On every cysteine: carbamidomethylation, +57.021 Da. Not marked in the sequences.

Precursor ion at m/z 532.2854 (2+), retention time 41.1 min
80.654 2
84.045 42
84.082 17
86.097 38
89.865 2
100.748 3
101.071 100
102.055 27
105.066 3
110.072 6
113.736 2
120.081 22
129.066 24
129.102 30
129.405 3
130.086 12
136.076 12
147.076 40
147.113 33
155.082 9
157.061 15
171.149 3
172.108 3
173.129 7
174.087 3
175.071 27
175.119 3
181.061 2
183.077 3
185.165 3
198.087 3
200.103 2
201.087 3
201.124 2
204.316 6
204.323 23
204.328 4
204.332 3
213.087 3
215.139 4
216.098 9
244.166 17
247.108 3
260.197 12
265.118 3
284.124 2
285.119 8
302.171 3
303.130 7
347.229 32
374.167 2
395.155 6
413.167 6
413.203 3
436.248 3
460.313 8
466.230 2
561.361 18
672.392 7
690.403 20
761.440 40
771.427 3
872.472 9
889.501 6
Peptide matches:
  SSQAETLSLK: firm, 99%
Modifications: none | Monoisotopic mass: 1062.5557 Da | Precursor error: +0.5 ppm | Share of listed intensity explained: 76% | Cleavages seen: 8 of 9 | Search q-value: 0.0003 | Observed mass: 1062.556 Da | Peptide ends: one end was not made by the enzyme | Order not shown by the fragments: none
Peak identities: y1 at 147.113; y2 at 260.197; y3 at 347.229; y4 at 460.313; y5 at 561.361; y6 at 690.403; y7 at 761.440; y8 at 889.501; b2 at 175.071; b3 at 303.130; b4 at 374.167; y1-H2O at 129.102; y1-NH3 at 130.086; y6-H2O at 672.392; y8-NH3 at 872.472; y8-H2O++ at 436.248; b2-H2O at 157.061; b3-H2O at 285.119; a2 at 147.076; int QA-CO at 172.108; int LS-CO at 173.129; int AE-H2O at 183.077; int SQ-H2O at 198.087; int QA at 200.103; int AE at 201.087; int LS at 201.124; int TL at 215.139; int SQ at 216.098; int TLS at 302.171; Imm-E-H2O at 84.045; Imm-K-NH3 at 84.082; Imm-L/I at 86.097; Imm-Q at 101.071; Imm-E at 102.055

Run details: The proteins underwent trypsin digestion. The data come from Q Exactive.